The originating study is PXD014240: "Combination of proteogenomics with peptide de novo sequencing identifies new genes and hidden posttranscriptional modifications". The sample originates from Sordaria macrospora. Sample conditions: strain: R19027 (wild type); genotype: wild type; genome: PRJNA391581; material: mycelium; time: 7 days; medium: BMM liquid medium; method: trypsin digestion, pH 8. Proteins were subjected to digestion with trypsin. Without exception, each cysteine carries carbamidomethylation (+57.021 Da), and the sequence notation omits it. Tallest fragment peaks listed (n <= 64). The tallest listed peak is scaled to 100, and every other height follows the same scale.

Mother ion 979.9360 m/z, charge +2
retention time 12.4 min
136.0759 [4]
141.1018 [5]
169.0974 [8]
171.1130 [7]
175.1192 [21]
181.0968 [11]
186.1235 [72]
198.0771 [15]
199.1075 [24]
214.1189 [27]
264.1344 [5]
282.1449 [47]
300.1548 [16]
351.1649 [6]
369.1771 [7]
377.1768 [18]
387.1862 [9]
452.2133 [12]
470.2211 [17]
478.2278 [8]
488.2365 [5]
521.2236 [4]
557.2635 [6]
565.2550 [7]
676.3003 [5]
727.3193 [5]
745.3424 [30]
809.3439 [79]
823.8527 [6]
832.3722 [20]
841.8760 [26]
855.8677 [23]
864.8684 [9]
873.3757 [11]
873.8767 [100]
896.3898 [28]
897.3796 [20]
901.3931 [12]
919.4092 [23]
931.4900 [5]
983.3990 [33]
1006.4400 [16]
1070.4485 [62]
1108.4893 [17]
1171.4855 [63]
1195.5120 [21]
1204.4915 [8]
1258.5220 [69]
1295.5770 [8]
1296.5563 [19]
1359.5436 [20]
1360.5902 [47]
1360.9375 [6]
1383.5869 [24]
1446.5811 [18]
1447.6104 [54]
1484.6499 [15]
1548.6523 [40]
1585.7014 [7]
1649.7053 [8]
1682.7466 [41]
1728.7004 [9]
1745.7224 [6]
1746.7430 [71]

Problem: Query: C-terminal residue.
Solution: Arginine [R].

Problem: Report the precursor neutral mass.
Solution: Subtract 1.00728 from the m/z and multiply the result by 2: 1957.857 Da.

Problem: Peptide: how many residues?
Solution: It has 19 residues.

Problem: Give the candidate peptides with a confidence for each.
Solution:
1. NVPTTSTSTSSSPM(ox)STSDR | 0.99

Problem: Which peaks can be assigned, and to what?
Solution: {"y1": 175.1192, "a2": 186.1235, "b2": 214.1189, "internal PTT-H2O": 282.1449, "internal PTT": 300.1548, "y3": 377.1768, "internal PTTS": 387.1862, "y4": 478.2278, "internal PTTST": 488.2365, "y5": 565.2550, "y7-CH4SO": 745.3424, "y7": 809.3439, "y8-CH4SO": 832.3722, "y17-NH3 2+": 864.8684, "y17 2+": 873.3757, "y8": 896.3898, "y9-CH4SO": 919.4092, "y9": 983.3990, "y10-CH4SO": 1006.4400, "y10": 1070.4485, "y11": 1171.4855, "y12": 1258.5220, "y13": 1359.5436, "y14": 1446.5811, "y17-NH3": 1728.7004, "y17": 1745.7224}